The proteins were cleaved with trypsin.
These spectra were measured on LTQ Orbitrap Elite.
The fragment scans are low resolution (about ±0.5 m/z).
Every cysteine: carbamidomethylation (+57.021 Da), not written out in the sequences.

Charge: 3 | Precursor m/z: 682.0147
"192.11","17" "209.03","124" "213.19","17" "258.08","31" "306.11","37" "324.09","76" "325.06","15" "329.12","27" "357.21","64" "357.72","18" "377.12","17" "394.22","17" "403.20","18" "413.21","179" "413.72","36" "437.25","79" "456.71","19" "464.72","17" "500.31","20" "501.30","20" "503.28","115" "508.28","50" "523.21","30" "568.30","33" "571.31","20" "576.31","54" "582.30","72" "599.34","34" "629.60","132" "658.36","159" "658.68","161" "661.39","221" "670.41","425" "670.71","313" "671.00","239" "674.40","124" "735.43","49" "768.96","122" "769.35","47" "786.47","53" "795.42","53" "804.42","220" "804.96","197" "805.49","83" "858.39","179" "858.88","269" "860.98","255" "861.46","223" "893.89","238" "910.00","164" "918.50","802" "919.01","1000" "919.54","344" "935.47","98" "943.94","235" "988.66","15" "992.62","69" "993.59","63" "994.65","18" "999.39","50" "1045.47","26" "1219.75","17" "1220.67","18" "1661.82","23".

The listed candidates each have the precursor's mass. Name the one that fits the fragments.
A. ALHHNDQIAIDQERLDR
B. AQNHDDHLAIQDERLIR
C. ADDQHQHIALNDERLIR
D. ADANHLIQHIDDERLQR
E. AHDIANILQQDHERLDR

E, peptide AHDIANILQQDHERLDR. The b and y ion matches total 5 for A, 2 for B, 2 for C, 7 for D and 13 for E.

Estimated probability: 0.99
Interpreted peaks:
mz,ion
918.50,y15++
860.98,y14++
804.42,y13++
413.21,y6++
658.68,y16+++
209.03,b2
768.96,y12++
935.47,b16++
437.25,b4
324.09,b3
357.21,y8+++
795.42,y13-H2O++
508.28,b5
735.43,b7
306.11,b3-H2O
403.20,y3
1219.75,b11